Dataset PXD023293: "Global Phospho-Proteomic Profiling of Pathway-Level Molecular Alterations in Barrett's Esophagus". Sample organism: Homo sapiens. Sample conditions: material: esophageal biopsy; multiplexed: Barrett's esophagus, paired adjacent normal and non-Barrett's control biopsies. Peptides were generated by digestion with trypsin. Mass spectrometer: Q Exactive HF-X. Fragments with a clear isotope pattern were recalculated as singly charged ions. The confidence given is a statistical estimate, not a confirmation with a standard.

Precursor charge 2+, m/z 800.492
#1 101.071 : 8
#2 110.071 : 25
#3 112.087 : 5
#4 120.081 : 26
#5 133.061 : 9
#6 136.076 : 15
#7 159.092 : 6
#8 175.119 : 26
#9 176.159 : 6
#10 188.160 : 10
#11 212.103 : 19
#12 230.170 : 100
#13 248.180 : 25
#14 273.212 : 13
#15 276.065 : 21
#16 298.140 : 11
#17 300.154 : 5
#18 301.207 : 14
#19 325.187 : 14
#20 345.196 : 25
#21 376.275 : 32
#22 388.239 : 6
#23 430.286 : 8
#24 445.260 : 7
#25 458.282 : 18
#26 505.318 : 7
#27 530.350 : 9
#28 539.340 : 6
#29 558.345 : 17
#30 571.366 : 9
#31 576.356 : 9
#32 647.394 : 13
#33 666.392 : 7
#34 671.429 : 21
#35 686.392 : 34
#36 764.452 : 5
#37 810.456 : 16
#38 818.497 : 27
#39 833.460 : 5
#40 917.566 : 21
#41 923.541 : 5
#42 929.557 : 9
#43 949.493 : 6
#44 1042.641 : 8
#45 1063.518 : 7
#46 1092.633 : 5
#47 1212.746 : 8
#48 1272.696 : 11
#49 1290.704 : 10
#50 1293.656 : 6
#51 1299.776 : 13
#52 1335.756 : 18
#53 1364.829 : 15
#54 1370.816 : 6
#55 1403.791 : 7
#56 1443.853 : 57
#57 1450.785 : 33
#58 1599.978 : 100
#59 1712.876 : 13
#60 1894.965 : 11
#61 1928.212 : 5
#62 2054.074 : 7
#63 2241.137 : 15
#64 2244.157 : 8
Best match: (tmt)-ASGLLFVPNILAR (99%)
Modified residues: a TMT 6/10/11-plex tag on the N-terminus; Theoretical neutral mass: 1598.9711 Da; Intensity explained: 43%; Bonds covered: 8 of 12; From protein: Endonuclease G, mitochondrial (ENDOG, Q14249); Protein positions: 273-285; Measured neutral mass: 1598.969 Da
Peaks accounted for: 112.087 -> R-NH3 immonium, 120.081 -> F immonium, 175.119 -> y1, 230.170 -> intact tag, 273.212 -> a1, 301.207 -> b1, 325.187 -> internal PNI, 388.239 -> b2, 445.260 -> b3, 530.350 -> a4, 558.345 -> b4, 666.392 -> y6-NH3, 671.429 -> b5, 818.497 -> b6, 917.566 -> b7, 929.557 -> y8, 1042.641 -> y9, 1212.746 -> y11, 1299.776 -> y12, 1599.978 -> parent